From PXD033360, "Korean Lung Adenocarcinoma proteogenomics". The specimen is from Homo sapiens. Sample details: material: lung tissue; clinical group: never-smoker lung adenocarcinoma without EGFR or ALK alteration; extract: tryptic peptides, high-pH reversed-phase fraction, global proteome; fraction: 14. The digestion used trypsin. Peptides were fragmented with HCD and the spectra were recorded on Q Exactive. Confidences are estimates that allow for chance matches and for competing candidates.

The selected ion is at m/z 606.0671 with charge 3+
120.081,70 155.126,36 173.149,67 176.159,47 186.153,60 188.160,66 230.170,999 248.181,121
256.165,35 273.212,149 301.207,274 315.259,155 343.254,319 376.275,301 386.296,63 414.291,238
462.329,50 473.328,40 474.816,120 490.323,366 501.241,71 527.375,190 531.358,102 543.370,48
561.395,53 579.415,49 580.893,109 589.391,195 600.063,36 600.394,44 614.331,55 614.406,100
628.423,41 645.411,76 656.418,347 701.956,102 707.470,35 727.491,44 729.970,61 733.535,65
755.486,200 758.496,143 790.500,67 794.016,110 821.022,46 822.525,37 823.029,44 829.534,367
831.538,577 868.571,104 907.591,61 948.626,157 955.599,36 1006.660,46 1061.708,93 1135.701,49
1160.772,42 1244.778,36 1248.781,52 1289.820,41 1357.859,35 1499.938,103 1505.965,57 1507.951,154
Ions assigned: y1 376.275, y2 733.535, y4 948.626, y4^2 474.816, y5 1061.708, y5^2 531.358, y6 1160.772, y6^2 580.893, y7 1289.820, y7^2 645.411, y8^2 701.956, y9^2 758.496, b1 301.207, b2 414.291, b3 527.375, b4 656.418, b5 755.486, b6 868.571, b7 955.599, a1 273.212, a2 386.296, a4 628.423, a5 727.491, prec-H2O^3 600.063, prec-NH3^3 600.394, tag ion 230.170
Putative peptide: (+229.16)-ALLEVLSQK(+229.16)K(+229.16), 99%
Molecular formula: C75[13C]12H153N16[15N]3O21
Calculated mass: 1815.1802 Da
Error: -0.4 ppm
From protein: Filamin-A (FLNA, P21333)
Position in protein: 79-88
Taxon: Homo sapiens
Order not shown by the fragments: none